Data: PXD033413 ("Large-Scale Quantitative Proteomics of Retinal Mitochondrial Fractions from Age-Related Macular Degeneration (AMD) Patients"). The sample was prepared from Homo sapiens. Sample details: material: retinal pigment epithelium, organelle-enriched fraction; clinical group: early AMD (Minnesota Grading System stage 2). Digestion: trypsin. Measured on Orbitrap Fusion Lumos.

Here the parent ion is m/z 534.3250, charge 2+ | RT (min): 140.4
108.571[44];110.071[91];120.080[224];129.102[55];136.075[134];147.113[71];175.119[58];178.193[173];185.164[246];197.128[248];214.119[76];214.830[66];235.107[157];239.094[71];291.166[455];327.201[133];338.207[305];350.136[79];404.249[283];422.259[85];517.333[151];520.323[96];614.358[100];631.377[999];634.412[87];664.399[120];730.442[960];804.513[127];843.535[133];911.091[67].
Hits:
  [-17.0265]-QIIVNLLGSK (prob. 99%)
Mass error: -3.0 ppm
Intensity explained: 68%
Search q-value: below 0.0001
From protein: Synaptojanin-1 (SYNJ1, O43426)
Location: 296-305
Taxon: Homo sapiens
Assigned peaks:
108.571[44] n/a;110.071[91] n/a;120.080[224] n/a;129.102[55] y1-H2O;136.075[134] n/a;147.113[71] y1;175.119[58] n/a;178.193[173] n/a;185.164[246] n/a;197.128[248] a2;214.119[76] int. VN;214.830[66] n/a;235.107[157] n/a;239.094[71] n/a;291.166[455] y3;327.201[133] int. IVN;338.207[305] b3;350.136[79] n/a;404.249[283] y4;422.259[85] n/a;517.333[151] y5;520.323[96] n/a;614.358[100] n/a;631.377[999] y6;634.412[87] n/a;664.399[120] b6;730.442[960] y7;804.513[127] n/a;843.535[133] y8;911.091[67] n/a.